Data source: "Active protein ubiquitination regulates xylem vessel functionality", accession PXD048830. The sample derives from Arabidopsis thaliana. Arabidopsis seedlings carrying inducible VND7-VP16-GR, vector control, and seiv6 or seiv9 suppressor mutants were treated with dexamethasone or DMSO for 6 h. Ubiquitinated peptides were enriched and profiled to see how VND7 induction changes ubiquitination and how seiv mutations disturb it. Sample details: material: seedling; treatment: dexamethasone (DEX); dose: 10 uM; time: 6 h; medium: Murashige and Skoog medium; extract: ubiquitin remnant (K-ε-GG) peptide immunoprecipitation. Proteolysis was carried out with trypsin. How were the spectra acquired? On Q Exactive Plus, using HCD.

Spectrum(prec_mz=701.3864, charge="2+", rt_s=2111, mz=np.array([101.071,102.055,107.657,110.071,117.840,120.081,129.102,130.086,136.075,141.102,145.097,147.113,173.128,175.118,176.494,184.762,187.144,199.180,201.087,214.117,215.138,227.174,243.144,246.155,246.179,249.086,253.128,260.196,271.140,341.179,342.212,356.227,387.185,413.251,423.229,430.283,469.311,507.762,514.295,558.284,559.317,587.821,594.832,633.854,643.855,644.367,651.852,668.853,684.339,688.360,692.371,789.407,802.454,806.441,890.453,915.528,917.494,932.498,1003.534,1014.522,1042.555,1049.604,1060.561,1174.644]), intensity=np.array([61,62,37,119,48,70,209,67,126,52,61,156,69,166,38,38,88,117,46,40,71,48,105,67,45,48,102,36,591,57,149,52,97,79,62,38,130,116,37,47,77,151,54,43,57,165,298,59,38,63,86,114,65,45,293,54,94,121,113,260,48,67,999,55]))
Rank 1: VK[+114.0429]GLTTEELAAR
Match probability: 99%
Alternatives: none in contention
PTMs: a diglycine remnant of ubiquitin on K2
Elemental formula: C59H104N18O21
Calculated mass: 1400.7623 Da
Precursor error: -2.9 ppm
Matched intensity: 36%
Backbone bonds with an ion: 9 of 11
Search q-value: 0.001
From protein: Syntaxin-71 (SYP71, Q9SF29)
Residues the ladder does not order: E8-A10
Annotation: 102.055 (Imm-E) | 175.118 (y1) | 246.155 (y2) | 342.212 (b2) | 413.251 (y4-NH3) | 514.295 (K[+114.0429]GLT internal) | 559.317 (y5) | 651.852 (y11++) | 688.360 (y6) | 789.407 (y7) | 890.453 (y8) | 1003.534 (y9) | 1042.555 (y10-H2O) | 1060.561 (y10)